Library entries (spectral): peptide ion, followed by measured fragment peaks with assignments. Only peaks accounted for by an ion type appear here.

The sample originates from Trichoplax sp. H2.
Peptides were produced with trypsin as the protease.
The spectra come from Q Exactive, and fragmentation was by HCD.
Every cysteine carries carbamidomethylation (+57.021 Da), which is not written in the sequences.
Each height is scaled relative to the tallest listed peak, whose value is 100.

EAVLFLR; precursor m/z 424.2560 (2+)
72.081	99	immonium V
84.045	5	immonium E-H2O
86.097	100	immonium L/I
102.055	7	a1
120.081	15	immonium F
143.119	2	AV-CO internal
158.093	2	y1-NH3
171.113	1	AV internal
173.092	12	a2
175.119	18	y1
183.077	9	b2-H2O
185.165	8	VL-CO internal
201.087	10	b2
213.160	2	VL internal
233.165	4	LF-CO internal
261.160	4	LF internal
271.177	2	y2-NH3
282.145	5	b3-H2O
288.203	14	y2
395.230	1	b4-H2O
418.246	1	y3-NH3
435.272	35	y3
548.355	25	y4
647.418	3	y5
Estimated probability: 0.99